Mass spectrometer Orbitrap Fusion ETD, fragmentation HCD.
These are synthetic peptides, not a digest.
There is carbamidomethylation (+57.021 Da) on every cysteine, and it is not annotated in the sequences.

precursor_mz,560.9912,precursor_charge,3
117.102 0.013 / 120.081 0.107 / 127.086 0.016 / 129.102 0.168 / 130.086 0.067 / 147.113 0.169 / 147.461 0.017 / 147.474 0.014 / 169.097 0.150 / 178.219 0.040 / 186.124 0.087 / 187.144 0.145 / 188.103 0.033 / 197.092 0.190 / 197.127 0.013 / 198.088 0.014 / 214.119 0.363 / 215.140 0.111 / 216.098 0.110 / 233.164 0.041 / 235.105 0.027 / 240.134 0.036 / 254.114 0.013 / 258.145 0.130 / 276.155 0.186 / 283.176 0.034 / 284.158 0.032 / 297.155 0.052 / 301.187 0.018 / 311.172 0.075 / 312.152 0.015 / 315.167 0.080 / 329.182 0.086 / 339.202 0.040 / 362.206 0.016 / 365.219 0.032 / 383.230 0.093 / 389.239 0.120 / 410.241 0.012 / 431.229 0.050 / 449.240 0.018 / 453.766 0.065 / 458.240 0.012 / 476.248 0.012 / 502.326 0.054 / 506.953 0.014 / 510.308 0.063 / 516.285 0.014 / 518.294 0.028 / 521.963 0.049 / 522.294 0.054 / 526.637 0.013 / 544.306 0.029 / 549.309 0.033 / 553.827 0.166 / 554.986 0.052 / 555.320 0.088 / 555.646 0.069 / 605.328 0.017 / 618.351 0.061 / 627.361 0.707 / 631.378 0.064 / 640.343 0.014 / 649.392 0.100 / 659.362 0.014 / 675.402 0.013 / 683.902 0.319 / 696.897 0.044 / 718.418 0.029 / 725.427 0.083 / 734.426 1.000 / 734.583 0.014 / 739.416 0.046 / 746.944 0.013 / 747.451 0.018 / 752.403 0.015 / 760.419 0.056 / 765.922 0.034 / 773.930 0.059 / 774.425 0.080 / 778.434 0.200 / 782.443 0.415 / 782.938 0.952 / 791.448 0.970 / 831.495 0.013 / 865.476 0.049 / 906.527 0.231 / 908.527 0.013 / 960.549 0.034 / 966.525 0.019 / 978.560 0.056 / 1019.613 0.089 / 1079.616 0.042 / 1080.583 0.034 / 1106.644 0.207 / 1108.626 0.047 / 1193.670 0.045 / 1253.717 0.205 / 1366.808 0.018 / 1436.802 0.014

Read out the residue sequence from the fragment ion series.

At charge 3+, a precursor m/z of 560.9912 gives a neutral mass of 1679.952 Da.

Take water plus a proton (19.018) as the start and read the y series from the C-terminus:
y1 147.113: +128.095 = K
y2 276.155: +129.042 = E
y3 389.239: +113.084 = L/I
y4 502.326: +113.087 = L/I
y5 649.392: +147.066 = F
y6 778.434: +129.042 = E
y7 906.527: +128.093 = K
y8 1019.613: +113.086 = L/I
y9 1106.644: +87.031 = S
y10 1253.717: +147.073 = F
y11 1366.808: +113.091 = L/I
Taking the last y ion from MH+ leaves 314.15 = perhaps Q + W (order unknown)

b-ion series, N-terminus onward, starting at 1.007 (a proton):
b2 214.119: +213.112 = perhaps G + R, or N + V (order unknown)
b3 315.167: +101.048 = T

Result: [gap 213.112]TLFSLKEFLLEK, incomplete where a mass is shown. Each L may be isoleucine.

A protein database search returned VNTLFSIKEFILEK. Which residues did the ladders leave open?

Gap 213.112 -> VN (213.111)
The peptide's calculated mass is 1679.950 Da.

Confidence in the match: 99%
Identified fragments: imm(F) (120.081), y1-H2O (129.102), y1-NH3 (130.086), y1 (147.113), a2 (186.124), internal-TL-CO (187.144), internal-NT-CO (188.103), b2-NH3 (197.092), internal-TL-H2O (197.127), internal-NT-H2O (198.088), b2 (214.119), internal-TL (215.140), internal-NT (216.098), internal-FS (235.105), y2-H2O (258.145), y2 (276.155), b3-H2O (297.155), internal-NTL-H2O (311.172), b3 (315.167), internal-NTL (329.182), internal-TLF (362.206), y3 (389.239), b4-H2O (410.241), internal-TLFS (449.240), y7^2 (453.766), internal-NTLF (476.248), y4 (502.326), y8^2 (510.308), internal-IKEF (518.294), y9^2 (553.827), prec-H2O^3 (554.986), prec-NH3^3 (555.320), prec-NH3^3 isotope (555.646), y10-H2O^2 (618.351), y10^2 (627.361), y5-H2O (631.378), y5 (649.392), y11^2 (683.902), y12-H2O^2 (725.427), y12^2 (734.426), y6-H2O (760.419), y6 (778.434), y13-H2O^2 (782.443), y13-NH3^2 (782.938), y13^2 (791.448), y7 (906.527), y8 (1019.613), y9 (1106.644), y10 (1253.717), y11 (1366.808)